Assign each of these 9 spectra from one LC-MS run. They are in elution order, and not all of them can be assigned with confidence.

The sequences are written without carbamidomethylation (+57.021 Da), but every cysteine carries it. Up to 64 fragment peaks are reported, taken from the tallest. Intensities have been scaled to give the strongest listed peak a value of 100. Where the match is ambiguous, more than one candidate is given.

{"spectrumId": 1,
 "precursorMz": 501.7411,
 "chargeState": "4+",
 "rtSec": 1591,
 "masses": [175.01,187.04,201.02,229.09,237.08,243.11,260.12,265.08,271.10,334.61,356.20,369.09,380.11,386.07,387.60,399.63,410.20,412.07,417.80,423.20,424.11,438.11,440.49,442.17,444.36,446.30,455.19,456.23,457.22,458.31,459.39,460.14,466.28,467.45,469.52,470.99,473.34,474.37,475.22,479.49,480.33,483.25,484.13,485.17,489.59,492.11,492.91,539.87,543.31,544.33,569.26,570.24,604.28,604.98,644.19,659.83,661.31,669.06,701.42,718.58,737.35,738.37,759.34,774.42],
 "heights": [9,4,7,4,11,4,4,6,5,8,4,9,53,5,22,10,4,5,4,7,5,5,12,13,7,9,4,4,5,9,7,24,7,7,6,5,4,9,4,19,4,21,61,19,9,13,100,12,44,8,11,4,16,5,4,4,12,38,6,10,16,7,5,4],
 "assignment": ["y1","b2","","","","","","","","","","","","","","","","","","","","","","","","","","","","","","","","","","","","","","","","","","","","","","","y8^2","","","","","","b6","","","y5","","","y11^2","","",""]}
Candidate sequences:
- GEPSCLCIEQCKTHKR at M+1 - 95%

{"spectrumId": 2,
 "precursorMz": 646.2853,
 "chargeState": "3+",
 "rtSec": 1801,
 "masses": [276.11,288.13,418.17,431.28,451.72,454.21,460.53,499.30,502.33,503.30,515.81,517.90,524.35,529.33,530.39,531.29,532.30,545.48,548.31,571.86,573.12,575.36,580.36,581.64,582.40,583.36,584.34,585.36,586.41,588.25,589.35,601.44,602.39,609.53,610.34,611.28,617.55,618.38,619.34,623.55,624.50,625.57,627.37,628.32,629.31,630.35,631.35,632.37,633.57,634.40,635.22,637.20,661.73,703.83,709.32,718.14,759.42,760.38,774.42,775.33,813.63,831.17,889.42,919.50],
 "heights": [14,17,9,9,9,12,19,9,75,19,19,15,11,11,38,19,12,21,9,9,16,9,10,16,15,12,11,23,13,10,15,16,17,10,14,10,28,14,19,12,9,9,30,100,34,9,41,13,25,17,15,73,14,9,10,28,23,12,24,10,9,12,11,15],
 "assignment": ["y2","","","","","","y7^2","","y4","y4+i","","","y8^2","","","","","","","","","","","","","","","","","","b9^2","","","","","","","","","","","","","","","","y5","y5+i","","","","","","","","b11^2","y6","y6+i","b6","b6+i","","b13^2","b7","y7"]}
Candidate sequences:
- WKCDAIDQCQEPETR at M+1 - 98%

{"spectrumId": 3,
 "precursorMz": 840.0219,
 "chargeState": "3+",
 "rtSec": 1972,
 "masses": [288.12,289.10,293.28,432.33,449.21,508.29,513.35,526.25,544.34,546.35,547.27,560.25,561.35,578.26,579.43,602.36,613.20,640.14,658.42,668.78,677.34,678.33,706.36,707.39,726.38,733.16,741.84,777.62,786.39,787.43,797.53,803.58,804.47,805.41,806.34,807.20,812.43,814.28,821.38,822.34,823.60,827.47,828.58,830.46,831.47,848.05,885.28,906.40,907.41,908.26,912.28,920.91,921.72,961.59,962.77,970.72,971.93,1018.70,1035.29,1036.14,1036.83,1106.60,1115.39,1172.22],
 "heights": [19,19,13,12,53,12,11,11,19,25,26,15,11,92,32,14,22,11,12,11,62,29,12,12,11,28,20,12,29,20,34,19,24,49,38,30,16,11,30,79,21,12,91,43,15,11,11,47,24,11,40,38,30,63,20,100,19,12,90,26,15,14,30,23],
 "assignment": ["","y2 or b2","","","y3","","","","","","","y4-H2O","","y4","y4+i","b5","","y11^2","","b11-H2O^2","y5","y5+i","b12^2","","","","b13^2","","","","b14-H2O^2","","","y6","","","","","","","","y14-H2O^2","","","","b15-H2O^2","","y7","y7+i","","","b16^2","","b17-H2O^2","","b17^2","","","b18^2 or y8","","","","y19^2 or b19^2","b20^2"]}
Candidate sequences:
- KCALEDETYEDGAETQVECNR at M+1 - 90%

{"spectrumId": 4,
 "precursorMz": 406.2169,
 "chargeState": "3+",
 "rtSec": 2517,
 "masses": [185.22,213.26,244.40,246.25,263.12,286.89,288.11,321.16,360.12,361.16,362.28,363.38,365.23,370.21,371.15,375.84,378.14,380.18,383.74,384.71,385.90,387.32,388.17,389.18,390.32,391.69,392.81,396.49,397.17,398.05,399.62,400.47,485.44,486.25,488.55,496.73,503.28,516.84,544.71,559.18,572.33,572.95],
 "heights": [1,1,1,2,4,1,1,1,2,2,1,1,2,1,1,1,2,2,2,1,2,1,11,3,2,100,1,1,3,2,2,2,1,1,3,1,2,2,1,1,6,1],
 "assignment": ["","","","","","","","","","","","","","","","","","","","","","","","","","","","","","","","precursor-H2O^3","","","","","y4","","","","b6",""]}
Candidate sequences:
- GEGQLSAAERAK - 20%
- ASSDVLRQPDK at M+1 - 15%
Another sequence also explains some of the peaks.

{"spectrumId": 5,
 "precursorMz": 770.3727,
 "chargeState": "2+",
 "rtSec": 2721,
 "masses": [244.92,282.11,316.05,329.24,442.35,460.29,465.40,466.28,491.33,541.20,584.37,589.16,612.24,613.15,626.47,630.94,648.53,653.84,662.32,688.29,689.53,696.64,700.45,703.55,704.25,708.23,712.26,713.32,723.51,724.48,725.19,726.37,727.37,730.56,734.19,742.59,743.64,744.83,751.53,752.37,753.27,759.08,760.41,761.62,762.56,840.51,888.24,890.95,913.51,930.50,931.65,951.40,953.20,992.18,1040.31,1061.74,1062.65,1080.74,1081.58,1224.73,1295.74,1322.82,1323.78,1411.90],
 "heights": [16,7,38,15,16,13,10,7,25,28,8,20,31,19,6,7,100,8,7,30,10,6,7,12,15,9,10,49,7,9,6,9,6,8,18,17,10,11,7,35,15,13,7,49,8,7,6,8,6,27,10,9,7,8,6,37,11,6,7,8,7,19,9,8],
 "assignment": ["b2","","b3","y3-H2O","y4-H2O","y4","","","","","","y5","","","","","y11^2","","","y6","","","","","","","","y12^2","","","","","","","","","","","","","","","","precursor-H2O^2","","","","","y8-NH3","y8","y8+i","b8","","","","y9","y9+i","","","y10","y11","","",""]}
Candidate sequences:
- DEAYMNKVELEAK - 99%

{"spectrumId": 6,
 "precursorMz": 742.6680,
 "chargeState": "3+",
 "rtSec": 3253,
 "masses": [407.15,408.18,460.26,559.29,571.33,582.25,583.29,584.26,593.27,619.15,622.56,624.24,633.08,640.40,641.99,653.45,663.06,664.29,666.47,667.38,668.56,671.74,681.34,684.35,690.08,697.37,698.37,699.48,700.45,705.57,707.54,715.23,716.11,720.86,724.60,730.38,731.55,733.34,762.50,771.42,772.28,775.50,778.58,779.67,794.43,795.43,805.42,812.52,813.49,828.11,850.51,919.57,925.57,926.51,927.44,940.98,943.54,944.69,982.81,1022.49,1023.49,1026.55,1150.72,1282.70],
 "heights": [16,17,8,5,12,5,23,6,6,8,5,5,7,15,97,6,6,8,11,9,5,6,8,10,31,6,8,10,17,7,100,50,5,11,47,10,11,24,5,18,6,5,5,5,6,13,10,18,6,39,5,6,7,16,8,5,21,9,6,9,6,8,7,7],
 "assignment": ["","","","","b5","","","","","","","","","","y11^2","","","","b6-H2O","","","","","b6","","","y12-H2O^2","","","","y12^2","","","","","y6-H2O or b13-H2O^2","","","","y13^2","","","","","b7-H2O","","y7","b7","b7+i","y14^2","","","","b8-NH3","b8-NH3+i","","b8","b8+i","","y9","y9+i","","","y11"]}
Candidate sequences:
- NTQNLLQMPYGCGEQNMAR at M+1 - 90%

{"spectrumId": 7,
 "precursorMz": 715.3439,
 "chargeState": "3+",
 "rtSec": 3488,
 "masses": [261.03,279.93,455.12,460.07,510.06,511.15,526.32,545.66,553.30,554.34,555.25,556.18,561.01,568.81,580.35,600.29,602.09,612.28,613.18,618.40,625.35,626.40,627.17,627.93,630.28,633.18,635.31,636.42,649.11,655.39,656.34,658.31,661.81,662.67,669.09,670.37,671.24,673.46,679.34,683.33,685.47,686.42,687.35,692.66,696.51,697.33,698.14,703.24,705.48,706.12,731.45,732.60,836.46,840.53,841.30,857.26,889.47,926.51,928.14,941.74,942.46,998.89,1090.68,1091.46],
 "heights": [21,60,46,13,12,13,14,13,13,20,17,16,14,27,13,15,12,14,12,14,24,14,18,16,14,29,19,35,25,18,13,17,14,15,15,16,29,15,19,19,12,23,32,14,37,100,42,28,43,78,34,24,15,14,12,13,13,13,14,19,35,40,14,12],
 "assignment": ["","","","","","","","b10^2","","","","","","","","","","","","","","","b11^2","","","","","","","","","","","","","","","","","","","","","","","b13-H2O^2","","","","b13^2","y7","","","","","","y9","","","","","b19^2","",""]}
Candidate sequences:
- YCGSGPPEEIYSAGDSIVIK at M+2 - 60%

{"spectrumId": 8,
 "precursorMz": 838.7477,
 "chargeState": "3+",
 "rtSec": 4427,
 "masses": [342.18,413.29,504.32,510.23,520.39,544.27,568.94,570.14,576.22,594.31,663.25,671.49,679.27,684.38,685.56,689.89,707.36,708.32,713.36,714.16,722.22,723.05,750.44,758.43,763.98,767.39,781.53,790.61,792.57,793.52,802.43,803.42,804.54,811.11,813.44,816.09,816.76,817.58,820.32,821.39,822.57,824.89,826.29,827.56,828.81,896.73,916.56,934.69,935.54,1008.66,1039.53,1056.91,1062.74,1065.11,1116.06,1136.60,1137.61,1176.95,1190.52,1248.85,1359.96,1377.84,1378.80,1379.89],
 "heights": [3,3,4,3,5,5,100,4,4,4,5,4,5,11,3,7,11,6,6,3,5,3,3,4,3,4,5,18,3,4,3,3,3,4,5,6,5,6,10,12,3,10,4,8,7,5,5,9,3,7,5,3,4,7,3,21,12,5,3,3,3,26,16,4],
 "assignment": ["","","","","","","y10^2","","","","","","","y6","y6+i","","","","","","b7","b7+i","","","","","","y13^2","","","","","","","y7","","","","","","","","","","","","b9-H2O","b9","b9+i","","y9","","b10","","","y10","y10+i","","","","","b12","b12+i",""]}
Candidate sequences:
- MLSASTMLVQWEPPEEPNGQIR at M+1 - 90%

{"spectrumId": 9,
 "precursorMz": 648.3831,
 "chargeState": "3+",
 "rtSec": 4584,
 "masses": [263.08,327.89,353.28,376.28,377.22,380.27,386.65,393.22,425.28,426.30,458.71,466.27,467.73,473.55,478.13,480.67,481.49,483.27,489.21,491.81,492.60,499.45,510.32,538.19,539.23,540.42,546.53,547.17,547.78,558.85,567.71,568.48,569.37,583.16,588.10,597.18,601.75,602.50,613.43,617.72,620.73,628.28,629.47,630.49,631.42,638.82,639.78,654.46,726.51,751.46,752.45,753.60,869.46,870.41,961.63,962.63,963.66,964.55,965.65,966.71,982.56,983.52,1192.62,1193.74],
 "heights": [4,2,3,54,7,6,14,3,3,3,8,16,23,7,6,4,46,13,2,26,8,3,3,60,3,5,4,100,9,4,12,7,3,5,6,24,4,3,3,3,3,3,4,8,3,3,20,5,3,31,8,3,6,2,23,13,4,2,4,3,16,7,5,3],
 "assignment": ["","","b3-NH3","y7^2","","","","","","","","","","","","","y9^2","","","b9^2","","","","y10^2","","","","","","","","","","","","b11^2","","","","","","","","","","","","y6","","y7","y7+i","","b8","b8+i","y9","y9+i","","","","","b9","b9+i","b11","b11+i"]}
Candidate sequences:
- QKLPSGEEIPLPPIVLGR - 90%

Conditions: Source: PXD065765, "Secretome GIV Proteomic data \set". Conditions of this sample: organism: Grouper iridovirus; grouper (host cells); strain: grouper kidney (GK) cell line; material: culture supernatant (secretome); treatment: Grouper iridovirus infection; dose: MOI 0.1; time: 24 hours post infection; extract: 0.1 µm filtered, 3 kDa concentrated supernatant proteins. Proteins were proteolysed with trypsin. Spectra were acquired by CID fragmentation; the instrument was LTQ Orbitrap Velos. Fragment m/z values are accurate only to about 0.5.